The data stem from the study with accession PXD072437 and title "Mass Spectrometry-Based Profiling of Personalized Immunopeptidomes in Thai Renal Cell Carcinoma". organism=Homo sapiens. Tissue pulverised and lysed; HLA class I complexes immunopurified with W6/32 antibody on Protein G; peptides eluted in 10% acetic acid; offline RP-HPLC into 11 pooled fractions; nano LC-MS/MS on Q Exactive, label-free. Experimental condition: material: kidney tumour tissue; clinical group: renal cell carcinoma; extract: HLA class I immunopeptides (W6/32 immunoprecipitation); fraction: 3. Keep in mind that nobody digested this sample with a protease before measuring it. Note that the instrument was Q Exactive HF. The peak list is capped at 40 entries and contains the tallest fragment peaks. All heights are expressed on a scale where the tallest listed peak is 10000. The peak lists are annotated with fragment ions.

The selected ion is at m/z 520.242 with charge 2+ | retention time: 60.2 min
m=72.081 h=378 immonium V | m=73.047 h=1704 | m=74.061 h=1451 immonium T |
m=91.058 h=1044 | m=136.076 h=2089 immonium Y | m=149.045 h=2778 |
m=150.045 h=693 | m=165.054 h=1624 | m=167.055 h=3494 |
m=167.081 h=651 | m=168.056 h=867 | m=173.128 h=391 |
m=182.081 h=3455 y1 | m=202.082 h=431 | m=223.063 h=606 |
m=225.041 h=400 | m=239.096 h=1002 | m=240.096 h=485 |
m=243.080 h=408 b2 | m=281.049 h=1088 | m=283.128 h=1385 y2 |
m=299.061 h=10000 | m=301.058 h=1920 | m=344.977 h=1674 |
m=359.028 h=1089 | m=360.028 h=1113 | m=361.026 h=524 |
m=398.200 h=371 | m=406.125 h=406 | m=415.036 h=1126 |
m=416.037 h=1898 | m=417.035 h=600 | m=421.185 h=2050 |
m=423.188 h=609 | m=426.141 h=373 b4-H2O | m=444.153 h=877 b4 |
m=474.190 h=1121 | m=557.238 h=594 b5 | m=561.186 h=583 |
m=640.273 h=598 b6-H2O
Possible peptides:
  [Gln->pyro-Glu]-QMSNITVTY | confident, 99%
Chemical formula: C45H70N10O16S | Monoisotopic mass: 1038.4692 Da | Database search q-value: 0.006 | Observed mass: 1038.469 Da | Order not fixed by the main ion series: Q1-M2, S3-N4, T6-V7